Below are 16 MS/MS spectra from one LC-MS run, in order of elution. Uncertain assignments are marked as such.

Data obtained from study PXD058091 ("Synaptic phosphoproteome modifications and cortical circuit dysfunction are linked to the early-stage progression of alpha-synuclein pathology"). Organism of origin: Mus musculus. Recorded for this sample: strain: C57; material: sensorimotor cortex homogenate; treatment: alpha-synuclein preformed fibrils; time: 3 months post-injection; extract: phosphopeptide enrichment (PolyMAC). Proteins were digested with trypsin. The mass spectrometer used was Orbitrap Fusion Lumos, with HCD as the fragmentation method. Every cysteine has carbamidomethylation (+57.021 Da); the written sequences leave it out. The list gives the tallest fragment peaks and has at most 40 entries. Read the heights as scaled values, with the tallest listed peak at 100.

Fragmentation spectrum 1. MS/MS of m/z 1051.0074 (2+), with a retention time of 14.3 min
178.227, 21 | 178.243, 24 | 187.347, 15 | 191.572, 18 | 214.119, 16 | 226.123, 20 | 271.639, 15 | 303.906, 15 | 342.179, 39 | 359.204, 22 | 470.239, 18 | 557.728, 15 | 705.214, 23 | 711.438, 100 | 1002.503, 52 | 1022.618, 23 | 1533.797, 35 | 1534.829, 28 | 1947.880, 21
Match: VNQQPNANDKNS[Phospho]PPKEIK - 0.90
Mods: phosphorylation on S12 | Calculated monoisotopic mass: 2100.0001 Da | Explained intensity: 44% | Taxon: Mus musculus | Order not fixed by the main ion series: V1-N2, P5-S12, P13-K18
Ions assigned: 711.438 y6, 214.119 b2, 342.179 b3, 470.239 b4, 1022.618 y9-H3PO4, 1533.797 y14-H3PO4

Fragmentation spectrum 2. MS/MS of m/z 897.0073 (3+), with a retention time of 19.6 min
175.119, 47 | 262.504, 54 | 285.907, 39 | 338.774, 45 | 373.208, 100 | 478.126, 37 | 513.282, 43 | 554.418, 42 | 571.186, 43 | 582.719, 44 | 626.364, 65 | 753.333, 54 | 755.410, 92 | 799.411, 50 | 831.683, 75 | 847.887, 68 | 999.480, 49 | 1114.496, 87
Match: RPSTAIEEDDEDS[Phospho]PSECHT[Phospho]PEK - 0.75; or RPSTAIEEDDEDSPS[Phospho]ECHT[Phospho]PEK - 0.10
Taxon: Mus musculus
Ions assigned under the best match: 373.208 y3, 582.719 y9++, 513.282 b5, 626.364 b6, 755.410 b7, 999.480 b9, 1114.496 b10, 753.333 y6-H3PO4

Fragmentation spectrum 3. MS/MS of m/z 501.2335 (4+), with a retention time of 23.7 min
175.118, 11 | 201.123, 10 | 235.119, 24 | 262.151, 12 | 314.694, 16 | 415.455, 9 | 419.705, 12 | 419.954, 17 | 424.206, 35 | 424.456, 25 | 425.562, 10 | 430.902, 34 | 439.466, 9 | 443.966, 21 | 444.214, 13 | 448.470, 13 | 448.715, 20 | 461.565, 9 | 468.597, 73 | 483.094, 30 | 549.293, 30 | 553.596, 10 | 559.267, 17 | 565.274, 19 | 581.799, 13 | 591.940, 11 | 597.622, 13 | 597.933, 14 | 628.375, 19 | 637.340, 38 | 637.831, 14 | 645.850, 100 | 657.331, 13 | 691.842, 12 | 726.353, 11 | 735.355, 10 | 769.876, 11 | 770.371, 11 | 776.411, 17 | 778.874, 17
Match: IPHSSS[Phospho]SENIRDLSHSR - 0.75; or IPHSS[Phospho]SSENIRDLSHSR - 0.05; or IPHSSSS[Phospho]ENIRDLSHSR - 0.05
Taxon: Mus musculus
Ions assigned under the best match: 175.118 y1, 262.151 y2, 549.293 y9++, 657.331 y11++, 597.933 y15+++, 691.842 y12-H3PO4++, 735.355 y13-H3PO4++, 778.874 y14-H3PO4++

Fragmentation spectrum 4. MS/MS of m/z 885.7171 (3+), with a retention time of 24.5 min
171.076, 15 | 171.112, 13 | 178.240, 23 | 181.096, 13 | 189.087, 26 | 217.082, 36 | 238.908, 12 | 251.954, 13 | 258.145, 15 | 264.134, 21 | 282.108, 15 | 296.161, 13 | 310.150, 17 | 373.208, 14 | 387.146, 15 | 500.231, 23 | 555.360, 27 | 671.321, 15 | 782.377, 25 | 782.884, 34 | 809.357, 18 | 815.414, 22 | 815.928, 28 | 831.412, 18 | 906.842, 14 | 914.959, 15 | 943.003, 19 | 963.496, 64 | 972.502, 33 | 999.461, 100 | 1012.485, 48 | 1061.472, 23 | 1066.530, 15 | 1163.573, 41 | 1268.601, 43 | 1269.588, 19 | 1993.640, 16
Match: SSPDSPENT[Phospho]PPPTPTAPSSGSQHSGR - 0.30; or SSPDS[Phospho]PENTPPPTPTAPSSGSQHSGR - 0.20; or SS[Phospho]PDSPENTPPPTPTAPSSGSQHSGR - 0.05
Ions assigned under the best match: 671.321 y6, 999.461 y10, 500.231 y10++, 1268.601 y13, 782.377 y16++, 387.146 b4, 296.161 int. PPT, 782.884 y16++ 13C

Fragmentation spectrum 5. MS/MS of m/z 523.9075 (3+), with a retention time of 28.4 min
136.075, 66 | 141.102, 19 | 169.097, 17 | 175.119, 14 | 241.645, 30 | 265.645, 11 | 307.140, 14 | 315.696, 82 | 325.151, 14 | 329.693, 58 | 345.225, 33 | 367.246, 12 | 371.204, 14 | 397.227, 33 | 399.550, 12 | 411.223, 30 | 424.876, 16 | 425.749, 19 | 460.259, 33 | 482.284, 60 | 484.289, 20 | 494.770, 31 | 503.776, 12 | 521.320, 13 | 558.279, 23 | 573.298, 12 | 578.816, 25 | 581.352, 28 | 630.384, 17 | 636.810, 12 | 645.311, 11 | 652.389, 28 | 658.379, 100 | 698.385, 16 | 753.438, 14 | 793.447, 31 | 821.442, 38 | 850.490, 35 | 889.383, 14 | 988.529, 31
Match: RQGS[Phospho]FSEDVISHK - 0.65; or RQGSFS[Phospho]EDVISHK - 0.25
Taxon: Mus musculus
Ions assigned under the best match: 371.204 y3, 484.289 y4, 698.385 y6, 558.279 b5-H3PO4, 645.311 b6-H3PO4, 889.383 b8-H3PO4

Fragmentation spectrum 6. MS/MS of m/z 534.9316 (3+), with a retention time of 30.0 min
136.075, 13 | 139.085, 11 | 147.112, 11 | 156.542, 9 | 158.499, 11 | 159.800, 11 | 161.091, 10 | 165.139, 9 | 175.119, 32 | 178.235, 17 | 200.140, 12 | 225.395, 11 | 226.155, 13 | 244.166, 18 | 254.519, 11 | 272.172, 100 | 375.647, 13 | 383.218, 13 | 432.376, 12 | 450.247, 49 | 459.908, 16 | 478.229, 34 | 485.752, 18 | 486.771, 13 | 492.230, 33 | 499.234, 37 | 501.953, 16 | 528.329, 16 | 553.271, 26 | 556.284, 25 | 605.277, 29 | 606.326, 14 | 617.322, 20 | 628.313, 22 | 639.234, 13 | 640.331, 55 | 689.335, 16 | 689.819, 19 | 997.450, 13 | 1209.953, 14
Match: KPPAPDPFARSS[Phospho]PR - 0.85; or KPPAPDPFARS[Phospho]SPR - 0.05
Mods: phosphorylation on S12 | Calculated monoisotopic mass: 1601.7715 Da | Explained intensity: 53% | Taxon: Mus musculus | Order not fixed by the main ion series: P3-A4, P5-D6, P7-S12
Ions assigned under the best match: 175.119 y1, 272.172 y2, 499.234 y8++, 605.277 y10++, 492.230 y13+++, 226.155 b2, 606.326 b6, 450.247 y8-H3PO4++, 556.284 y10-H3PO4++, 640.331 y12-H3PO4++, 617.322 b12-H3PO4++, 478.229 int. PPAPD

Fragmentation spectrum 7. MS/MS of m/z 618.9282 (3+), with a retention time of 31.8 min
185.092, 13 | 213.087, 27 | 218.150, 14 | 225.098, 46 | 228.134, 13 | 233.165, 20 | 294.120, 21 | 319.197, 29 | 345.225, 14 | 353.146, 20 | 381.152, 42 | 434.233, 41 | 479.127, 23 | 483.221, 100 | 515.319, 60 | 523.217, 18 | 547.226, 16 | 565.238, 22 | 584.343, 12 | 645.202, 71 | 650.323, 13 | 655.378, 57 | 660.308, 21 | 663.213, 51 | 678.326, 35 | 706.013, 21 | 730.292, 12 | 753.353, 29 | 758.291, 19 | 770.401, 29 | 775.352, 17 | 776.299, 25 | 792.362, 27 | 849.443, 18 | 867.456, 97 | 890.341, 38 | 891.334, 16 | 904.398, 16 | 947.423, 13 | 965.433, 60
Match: SHSS[Phospho]PSLNPDAS[Phospho]PVTAK - 0.55; or SHS[Phospho]SPSLNPDAS[Phospho]PVTAK - 0.45
Taxon: Mus musculus
Ions assigned under the best match: 218.150 y2, 319.197 y3, 515.319 y5, 753.353 y7, 965.433 y9, 483.221 y9++, 225.098 b2, 479.127 b4, 663.213 b6, 776.299 b7, 890.341 b8, 584.343 y6-H3PO4, 655.378 y7-H3PO4, 770.401 y8-H3PO4, 867.456 y9-H3PO4, 947.423 y9-H2O, 434.233 y9-H3PO4++, 294.120 b3-H2O, 381.152 b4-H3PO4, 565.238 b6-H3PO4, 645.202 b6-H2O, 678.326 b7-H3PO4, 758.291 b7-H2O, 792.362 b8-H3PO4, 185.092 int. PS, 213.087 int. PD, 228.134 int. LN

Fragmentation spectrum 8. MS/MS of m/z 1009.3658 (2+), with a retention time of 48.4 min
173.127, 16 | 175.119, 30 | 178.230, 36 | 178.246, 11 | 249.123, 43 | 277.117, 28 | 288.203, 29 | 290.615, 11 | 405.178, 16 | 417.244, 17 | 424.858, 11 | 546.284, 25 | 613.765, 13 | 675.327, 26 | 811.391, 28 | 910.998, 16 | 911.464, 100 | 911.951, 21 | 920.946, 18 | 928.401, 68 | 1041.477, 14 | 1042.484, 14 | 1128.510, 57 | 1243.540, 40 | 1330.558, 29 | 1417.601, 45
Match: FEQSSDS[Phospho]ISS[Phospho]DEEELR - 0.20; or FEQSSDS[Phospho]IS[Phospho]SDEEELR - 0.15; or FEQSS[Phospho]DSIS[Phospho]SDEEELR - 0.10; or FEQSSDSIS[Phospho]S[Phospho]DEEELR - 0.10
Ions assigned under the best match: 175.119 y1, 288.203 y2, 417.244 y3, 546.284 y4, 675.327 y5, 277.117 b2, 405.178 b3, 249.123 a2

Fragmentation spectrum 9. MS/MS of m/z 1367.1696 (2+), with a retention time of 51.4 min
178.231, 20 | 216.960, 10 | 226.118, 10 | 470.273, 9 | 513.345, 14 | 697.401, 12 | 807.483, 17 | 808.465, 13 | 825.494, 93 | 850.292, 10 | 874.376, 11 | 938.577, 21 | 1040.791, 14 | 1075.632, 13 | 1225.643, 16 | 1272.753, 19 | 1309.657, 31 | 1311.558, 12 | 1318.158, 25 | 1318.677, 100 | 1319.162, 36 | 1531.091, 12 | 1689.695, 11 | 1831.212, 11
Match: SVYGVTDETQSQS[Phospho]PVHIPSQPIRK - 0.20; or S[Phospho]VYGVTDETQSQSPVHIPSQPIRK - 0.15; or SVYGVTDETQS[Phospho]QSPVHIPSQPIRK - 0.10
Ions assigned under the best match: 513.345 y4, 825.494 y7, 938.577 y8, 1075.632 y9, 807.483 y7-H2O, 808.465 y7-NH3, 1318.158 p-H3PO4++

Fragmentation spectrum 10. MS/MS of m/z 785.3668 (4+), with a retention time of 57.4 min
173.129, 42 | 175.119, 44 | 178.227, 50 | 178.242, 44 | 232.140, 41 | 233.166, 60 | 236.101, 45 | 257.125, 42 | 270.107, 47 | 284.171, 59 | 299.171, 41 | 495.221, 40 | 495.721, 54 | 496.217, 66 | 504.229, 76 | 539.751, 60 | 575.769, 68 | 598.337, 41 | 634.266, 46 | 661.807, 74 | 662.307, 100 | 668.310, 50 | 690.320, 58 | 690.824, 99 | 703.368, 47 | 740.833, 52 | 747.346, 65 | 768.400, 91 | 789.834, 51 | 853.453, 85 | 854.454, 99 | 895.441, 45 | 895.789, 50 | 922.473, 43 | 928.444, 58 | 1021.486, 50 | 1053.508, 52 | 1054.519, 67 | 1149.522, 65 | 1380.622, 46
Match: QQHEQLNEAAQGILTGPGDMS[Phospho]PSASQVHK - 0.90
Mods: phosphorylation on S21 | Calculated monoisotopic mass: 3137.4237 Da | Explained intensity: 53% | Taxon: Mus musculus | Order not fixed by the main ion series: H3-E8, Q11-L14, T15-S21, P22-A24, S25-V27, H28-K29
Ions assigned: 284.171 y2, 598.337 y5, 853.453 y8, 789.834 y15++, 257.125 b2, 504.229 b8++, 539.751 b9++, 1149.522 b10, 922.473 y9-H3PO4, 1053.508 y10-H3PO4, 661.807 y13-H3PO4++, 690.320 y14-H3PO4++, 634.266 b5-NH3, 747.346 b6-NH3, 495.221 b8-H2O++, 495.721 b8-NH3++, 928.444 b18-NH3++, 270.107 int. PGD, 299.171 int. QGI, 662.307 y13-H3PO4++ 13C, 1054.519 y10-H3PO4 13C

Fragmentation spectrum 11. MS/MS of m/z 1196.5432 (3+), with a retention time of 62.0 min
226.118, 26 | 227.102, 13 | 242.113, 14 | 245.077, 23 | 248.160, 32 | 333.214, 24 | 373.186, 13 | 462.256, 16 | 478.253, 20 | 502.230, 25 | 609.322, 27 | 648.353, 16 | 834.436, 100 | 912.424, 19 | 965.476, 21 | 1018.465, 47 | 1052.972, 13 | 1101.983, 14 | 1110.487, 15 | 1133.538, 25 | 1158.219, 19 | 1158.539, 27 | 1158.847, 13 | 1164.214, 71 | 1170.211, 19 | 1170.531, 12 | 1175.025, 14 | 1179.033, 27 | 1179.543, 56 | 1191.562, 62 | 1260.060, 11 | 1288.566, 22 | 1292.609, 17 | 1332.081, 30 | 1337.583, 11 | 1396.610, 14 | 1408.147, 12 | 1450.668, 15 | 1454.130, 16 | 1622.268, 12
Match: DELS[Phospho]LEDSSRGESPVTADVSRGSPECVGLTETK - 0.25; or DELSLEDSSRGES[Phospho]PVTADVSRGSPECVGLTETK - 0.15; or DELSLEDSSRGESPVTADVSRGS[Phospho]PECVGLTETK - 0.10
Ions assigned under the best match: 248.160 y2, 478.253 y4, 648.353 y6, 1133.538 y10, 245.077 b2, 1179.543 y23-H2O++, 1179.033 b23-H3PO4++, 1332.081 b25-H2O++, 242.113 int. GSP

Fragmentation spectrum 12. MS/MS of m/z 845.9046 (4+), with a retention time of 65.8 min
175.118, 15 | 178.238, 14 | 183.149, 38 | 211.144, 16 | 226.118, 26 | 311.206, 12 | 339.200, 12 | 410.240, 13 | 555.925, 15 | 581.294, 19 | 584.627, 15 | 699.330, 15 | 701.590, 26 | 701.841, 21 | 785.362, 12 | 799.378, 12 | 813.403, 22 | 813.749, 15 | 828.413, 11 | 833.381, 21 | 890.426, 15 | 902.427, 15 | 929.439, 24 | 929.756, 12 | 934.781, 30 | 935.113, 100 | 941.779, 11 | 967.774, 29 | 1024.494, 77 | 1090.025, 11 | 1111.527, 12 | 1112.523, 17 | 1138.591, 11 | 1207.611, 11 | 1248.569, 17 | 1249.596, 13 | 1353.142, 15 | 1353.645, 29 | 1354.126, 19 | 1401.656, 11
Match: AAAGPLPPISADTRDQFGSSHS[Phospho]LPEVQQHMR - 0.20; or AAAGPLPPISADTRDQFGSS[Phospho]HSLPEVQQHMR - 0.15; or AAAGPLPPISADTRDQFGS[Phospho]SHSLPEVQQHMR - 0.15; or AAAGPLPPISADT[Phospho]RDQFGSSHSLPEVQQHMR - 0.05
Ions assigned under the best match: 175.118 y1, 699.330 y5, 1024.494 y8, 1111.527 y19-H3PO4++, 1353.142 y24-H3PO4++, 1401.656 y25-H3PO4++, 1353.645 y24-H3PO4++ 13C

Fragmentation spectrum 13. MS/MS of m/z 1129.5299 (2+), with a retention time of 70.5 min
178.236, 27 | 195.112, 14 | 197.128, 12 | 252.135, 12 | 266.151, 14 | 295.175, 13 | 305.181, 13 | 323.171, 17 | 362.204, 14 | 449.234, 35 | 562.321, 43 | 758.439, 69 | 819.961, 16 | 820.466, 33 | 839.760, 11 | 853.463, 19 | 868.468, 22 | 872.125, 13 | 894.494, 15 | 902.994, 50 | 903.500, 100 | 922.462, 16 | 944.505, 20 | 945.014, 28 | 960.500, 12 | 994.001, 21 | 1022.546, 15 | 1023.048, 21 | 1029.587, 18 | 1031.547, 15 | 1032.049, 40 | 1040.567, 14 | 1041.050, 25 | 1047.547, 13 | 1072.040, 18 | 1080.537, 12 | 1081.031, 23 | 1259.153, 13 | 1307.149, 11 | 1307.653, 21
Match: S[Phospho]STPS[Phospho]PERQVASIPVLSGGTK - 0.55; or SST[Phospho]PS[Phospho]PERQVASIPVLSGGTK - 0.20; or SS[Phospho]TPS[Phospho]PERQVASIPVLSGGTK - 0.10
Taxon: Mus musculus
Ions assigned under the best match: 305.181 y3, 362.204 y4, 449.234 y5, 562.321 y6, 758.439 y8, 1029.587 y11, 819.961 y16++, 902.994 y18-H3PO4++, 994.001 y19-NH3++, 1080.537 p-H3PO4++, 903.500 y18-H3PO4++ 13C, 1081.031 p-H3PO4++ 13C

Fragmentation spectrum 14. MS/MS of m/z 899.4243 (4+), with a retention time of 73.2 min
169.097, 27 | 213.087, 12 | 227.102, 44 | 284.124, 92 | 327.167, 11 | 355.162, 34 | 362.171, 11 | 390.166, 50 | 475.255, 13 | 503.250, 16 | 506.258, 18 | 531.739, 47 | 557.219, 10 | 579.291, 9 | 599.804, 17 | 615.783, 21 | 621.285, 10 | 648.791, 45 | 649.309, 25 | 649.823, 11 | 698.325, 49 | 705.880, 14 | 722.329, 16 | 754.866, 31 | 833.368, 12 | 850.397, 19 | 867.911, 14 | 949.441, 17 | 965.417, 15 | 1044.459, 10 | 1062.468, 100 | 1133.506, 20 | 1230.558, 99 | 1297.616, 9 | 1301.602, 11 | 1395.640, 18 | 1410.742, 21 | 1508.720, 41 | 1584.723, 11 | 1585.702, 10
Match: SLHTAS[Phospho]PSHGIQVLPEYLPADAPAPDQTDSSGQK - 0.65; or SLHT[Phospho]ASPSHGIQVLPEYLPADAPAPDQTDSSGQK - 0.15; or S[Phospho]LHTASPSHGIQVLPEYLPADAPAPDQTDSSGQK - 0.05
Taxon: Mus musculus
Ions assigned under the best match: 506.258 y5, 621.285 y6, 722.329 y7, 850.397 y8, 965.417 y9, 1062.468 y10, 531.739 y10++, 1133.506 y11, 1230.558 y12, 615.783 y12++, 1301.602 y13, 1584.723 y16, 648.791 b12++, 1395.640 b13, 698.325 b13++, 1508.720 b14, 754.866 b14++, 867.911 b16++, 949.441 b17++, 833.368 y8-NH3, 1044.459 y10-H2O, 579.291 b6-H3PO4, 599.804 b12-H3PO4++, 1410.742 b14-H3PO4, 705.880 b14-H3PO4++, 169.097 int. PA, 213.087 int. PD, 227.102 int. PE, 284.124 int. PAD, 355.162 int. PADA, 390.166 int. PEY, 503.250 int. LPEY, 557.219 int. PDQTD

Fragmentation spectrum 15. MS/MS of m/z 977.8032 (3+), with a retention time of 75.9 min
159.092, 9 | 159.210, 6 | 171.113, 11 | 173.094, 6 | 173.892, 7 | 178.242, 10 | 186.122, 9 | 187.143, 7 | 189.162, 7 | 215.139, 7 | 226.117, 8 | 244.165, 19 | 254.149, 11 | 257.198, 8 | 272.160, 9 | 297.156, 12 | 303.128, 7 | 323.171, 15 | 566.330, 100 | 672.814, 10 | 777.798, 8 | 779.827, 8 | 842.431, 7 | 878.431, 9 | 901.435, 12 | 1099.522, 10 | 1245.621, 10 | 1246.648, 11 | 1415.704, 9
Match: VATLAEGKEWSLESSPAQNWT[Phospho]PPQPK - 0.30; or VATLAEGKEWSLESS[Phospho]PAQNWTPPQPK - 0.20; or VATLAEGKEWSLES[Phospho]SPAQNWTPPQPK - 0.05
Ions assigned under the best match: 244.165 y2, 566.330 y5, 171.113 b2, 272.160 b3, 1245.621 y11-H3PO4, 254.149 b3-H2O, 173.094 int. AT, 186.122 int. GK, 187.143 int. TL-CO, 215.139 int. TL, 226.117 int. PQ, 297.156 int. PAQ, 323.171 int. PPQ, 159.092 W immonium

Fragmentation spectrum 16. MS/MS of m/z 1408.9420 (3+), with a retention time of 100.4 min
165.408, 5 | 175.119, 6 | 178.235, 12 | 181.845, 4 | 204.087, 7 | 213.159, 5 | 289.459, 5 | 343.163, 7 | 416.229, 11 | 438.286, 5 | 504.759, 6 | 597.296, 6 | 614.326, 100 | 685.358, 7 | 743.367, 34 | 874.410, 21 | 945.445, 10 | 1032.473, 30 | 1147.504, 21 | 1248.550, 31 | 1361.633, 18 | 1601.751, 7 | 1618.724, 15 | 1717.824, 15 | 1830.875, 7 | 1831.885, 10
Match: DVAGAS[Phospho]WGNVSGEEEEEEDGPAVLVEQLTDSAMEPTGPSR - 0.55; or DVAGASWGNVS[Phospho]GEEEEEEDGPAVLVEQLTDSAMEPTGPSR - 0.35
Taxon: Mus musculus
Ions assigned under the best match: 175.119 y1, 416.229 y4, 614.326 y6, 743.367 y7, 874.410 y8, 945.445 y9, 1032.473 y10, 1147.504 y11, 1248.550 y12, 1361.633 y13, 1618.724 y15, 1717.824 y16, 1830.875 y17, 343.163 b4, 597.296 y6-NH3, 213.159 int. VL, 1831.885 y17 13C